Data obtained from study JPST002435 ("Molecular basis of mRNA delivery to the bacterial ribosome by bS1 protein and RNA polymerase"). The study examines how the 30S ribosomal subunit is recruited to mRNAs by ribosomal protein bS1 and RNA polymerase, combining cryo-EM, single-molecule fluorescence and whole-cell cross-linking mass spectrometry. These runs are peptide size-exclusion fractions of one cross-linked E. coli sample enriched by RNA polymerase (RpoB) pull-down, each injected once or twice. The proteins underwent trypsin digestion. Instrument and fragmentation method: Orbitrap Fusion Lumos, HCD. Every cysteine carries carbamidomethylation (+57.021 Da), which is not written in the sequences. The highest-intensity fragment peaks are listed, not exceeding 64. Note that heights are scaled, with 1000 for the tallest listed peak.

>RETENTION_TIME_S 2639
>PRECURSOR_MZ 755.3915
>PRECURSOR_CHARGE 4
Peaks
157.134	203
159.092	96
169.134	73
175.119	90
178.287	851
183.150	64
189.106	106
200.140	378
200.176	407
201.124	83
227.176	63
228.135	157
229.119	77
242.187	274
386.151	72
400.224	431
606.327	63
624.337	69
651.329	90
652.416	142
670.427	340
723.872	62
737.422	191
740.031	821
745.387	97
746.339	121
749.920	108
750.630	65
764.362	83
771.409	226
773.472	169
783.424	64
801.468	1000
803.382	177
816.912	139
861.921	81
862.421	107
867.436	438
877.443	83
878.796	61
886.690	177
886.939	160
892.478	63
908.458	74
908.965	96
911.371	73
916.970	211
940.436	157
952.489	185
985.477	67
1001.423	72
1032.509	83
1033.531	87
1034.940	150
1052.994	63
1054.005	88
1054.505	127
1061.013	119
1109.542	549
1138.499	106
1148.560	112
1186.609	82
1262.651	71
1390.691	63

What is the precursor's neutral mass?
3017.537 Da, the result of (m/z minus 1.00728) times 4.

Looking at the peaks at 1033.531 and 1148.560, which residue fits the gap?
The separation is 115.029, consistent with aspartate (D) at residue mass 115.027.

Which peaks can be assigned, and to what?
y6+ (764.362), y7+ +L (877.443), y9+ +GV (1033.531), y10+ +D (1148.560), y12+ +EI (1390.691), y13++ +V (745.387), y14++ +E[+14.0157] (816.912), y15++ +T (867.436), y16++ +V (916.970), y17++ +A (952.489), y18++ +C (1032.509), y19++ +G (1061.013), y20++ +P (1109.542), y20+++ (740.031), b6+ (670.427), b7+ +M (801.468), b11+ (1186.609), y16-NH3++ (908.458), b6-H2O+ (652.416), a7+ (773.472), internal LS (201.124), internal IL (227.176), internal VE (229.119), internal PGCA (386.151), y16-NH3++ isotope (908.965)

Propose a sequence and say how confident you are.
RILLSSMPGCAVTE[+14.0157]VEIDGVLHEYSTK
Estimated probability: 85%
Runners-up: nothing close

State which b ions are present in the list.
b6, b7 and b11.

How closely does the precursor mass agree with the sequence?
The calculated m/z is 755.3873, so the error is +5.5 ppm.

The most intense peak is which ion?
The ion observed at m/z 801.468 is b7+. It represents the first 7 residues (RILLSSM), charge 1+.

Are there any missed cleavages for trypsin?
1 found, after R1.